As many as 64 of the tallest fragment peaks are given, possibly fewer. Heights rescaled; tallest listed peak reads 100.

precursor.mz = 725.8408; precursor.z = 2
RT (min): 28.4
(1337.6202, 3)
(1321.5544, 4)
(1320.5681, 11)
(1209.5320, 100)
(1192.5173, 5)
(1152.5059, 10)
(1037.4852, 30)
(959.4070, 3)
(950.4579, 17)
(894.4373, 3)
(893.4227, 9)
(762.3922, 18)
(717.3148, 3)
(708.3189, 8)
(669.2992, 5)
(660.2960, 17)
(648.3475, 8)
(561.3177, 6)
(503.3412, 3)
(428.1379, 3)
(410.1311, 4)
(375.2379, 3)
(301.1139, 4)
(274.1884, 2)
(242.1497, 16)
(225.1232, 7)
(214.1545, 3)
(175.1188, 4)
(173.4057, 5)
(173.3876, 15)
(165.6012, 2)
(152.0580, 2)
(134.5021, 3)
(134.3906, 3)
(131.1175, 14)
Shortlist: {"LQGDSGMNSWTVR": "very strong"}
Elemental formula: C60H95N19O21S | Theoretical neutral mass: 1449.6671 Da | Backbone bonds with an ion: 12 of 12 | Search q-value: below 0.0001 | Species: Ferrimicrobium acidiphilum | Precursor neutral mass: 1449.667 Da | Specificity: one end was not made by the enzyme | Order not fixed by the main ion series: none
Marked peaks: 1209.5320 = y11, 1037.4852 = y9, 762.3922 = y6, 950.4579 = y8, 660.2960 = y12-18^2+, 242.1497 = b2, 1320.5681 = y12-17, 1152.5059 = y10, 893.4227 = y7, 648.3475 = y5, 225.1232 = b2-17, 561.3177 = y4, 669.2992 = y12^2+, 1192.5173 = y11-17, 175.1188 = y1, 301.1139 = internal-QGD, 214.1545 = a2, 375.2379 = y3, 274.1884 = y2

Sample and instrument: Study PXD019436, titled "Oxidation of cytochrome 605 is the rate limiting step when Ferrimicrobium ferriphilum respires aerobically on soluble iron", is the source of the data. Origin (species): Ferrimicrobium acidiphilum DSM 19497. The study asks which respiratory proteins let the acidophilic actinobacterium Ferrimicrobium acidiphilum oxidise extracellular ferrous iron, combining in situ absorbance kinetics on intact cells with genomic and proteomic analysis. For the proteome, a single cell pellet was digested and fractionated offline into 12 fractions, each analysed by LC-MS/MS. Recorded for this sample: run type: fraction series; strain: DSM 19497; material: cells; fraction: basic reverse phase fraction 08. The enzyme used for digestion was trypsin. MS instrument: Orbitrap Fusion | fragmentation: HCD.